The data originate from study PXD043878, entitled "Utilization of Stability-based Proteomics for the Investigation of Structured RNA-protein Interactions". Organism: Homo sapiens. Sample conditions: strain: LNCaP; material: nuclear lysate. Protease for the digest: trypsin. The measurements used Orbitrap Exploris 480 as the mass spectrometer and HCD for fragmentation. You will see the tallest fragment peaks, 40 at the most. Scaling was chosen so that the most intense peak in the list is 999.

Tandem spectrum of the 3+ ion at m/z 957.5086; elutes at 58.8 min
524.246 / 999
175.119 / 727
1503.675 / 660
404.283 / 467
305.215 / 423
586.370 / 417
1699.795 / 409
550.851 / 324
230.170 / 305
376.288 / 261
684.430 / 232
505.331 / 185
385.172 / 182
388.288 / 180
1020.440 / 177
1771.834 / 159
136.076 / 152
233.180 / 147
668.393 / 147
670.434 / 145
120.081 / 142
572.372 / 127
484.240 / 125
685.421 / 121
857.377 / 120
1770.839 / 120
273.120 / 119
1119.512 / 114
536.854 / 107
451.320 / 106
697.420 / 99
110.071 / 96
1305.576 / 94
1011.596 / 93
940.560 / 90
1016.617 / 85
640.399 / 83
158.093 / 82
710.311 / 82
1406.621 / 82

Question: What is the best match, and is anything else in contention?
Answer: [TMTpro]-VTYK[TMTpro]APVPTGEVYFADSFDR
ID confidence: 0.99

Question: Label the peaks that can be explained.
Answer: immonium F 120.08 | immonium Y 136.08 | y1-NH3 158.09 | y1 175.12 | y2-NH3 273.12 | whole tag 305.22 | a1 376.29 | int(PTGE) 385.17 | b1 404.28 | int(PTGEV) 484.24 | b2 505.33 | y4 524.25 | b4²⁺ 550.85 | b5²⁺ 586.37 | a3 640.40 | b3 668.39 | b7²⁺ 684.43 | int(TYK[TMTpro]) 697.42 | y6 710.31 | y7 857.38 | y8 1020.44 | y9 1119.51 | y11 1305.58 | y12 1406.62 | y13 1503.68 | y15 1699.80 | y16 1770.84 | y16 M+1 1771.83

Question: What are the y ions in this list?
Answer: y1, y4, y6, y7, y8, y9, y11, y12, y13, y15 and y16.

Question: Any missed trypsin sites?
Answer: 1 missed: after K4.